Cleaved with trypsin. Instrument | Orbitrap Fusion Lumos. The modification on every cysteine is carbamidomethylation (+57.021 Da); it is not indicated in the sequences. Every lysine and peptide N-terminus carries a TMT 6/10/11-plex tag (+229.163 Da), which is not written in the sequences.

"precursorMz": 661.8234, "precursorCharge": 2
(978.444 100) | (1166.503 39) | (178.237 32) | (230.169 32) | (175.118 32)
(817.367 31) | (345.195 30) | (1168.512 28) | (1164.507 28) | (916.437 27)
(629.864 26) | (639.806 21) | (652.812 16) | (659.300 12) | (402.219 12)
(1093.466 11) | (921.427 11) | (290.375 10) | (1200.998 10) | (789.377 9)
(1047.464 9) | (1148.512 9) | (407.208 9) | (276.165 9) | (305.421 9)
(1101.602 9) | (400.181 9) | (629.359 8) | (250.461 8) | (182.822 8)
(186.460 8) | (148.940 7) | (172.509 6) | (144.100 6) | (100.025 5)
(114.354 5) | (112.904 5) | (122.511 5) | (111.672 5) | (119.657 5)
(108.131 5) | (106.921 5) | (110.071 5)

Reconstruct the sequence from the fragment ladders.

The precursor ion at m/z 661.8234 carries charge 2+, so its neutral mass is 1321.632 Da.

Here is the y series, read from the C-terminus and starting from water plus a proton (19.018):
y1 175.118: +156.100 = R
y2 276.165: +101.047 = T
y3 407.208: +131.043 = M
y ion 921.427: +514.219 = an open gap
y ion 978.444: +57.017 = G
From the last y ion to the intact peptide (MH+): 344.20 = D with the terminal +229.16

Beginning at a proton (1.007), read the b ions from the N-terminus:
b1 345.195: +344.188 = D with the terminal +229.16
b2 402.219: +57.024 = G
b4 659.300: +257.081 = tentatively C(+57.02) + P, order unknown
b6 817.367: +158.067 = tentatively A + S, or G + T, order unknown
b7 916.437: +99.070 = V
b8 1047.464: +131.027 = M
b9 1148.512: +101.048 = T
Between the last b ion and the whole peptide (MH+ - H2O): 156.12 = R

These steps get as far as DG(257.081 Da)(158.067 Da)VMTR, leaving the gaps open.

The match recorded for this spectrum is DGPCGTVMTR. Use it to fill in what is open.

257.081 = PC[Carbamidomethyl] (calculated 257.083)
158.067 = GT (calculated 158.069)
Calculated mass 1321.632 Da; observed 1321.632 Da.

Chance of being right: 0.99
Ion assignments: y1 175.118; y2 276.165; y3 407.208; y8 921.427; y9 978.444; b1 345.195; b2 402.219; b4 659.300; b6 817.367; b7 916.437; b8 1047.464; b9 1148.512; a6 789.377; p-H2O++ 652.812; intact tag 230.169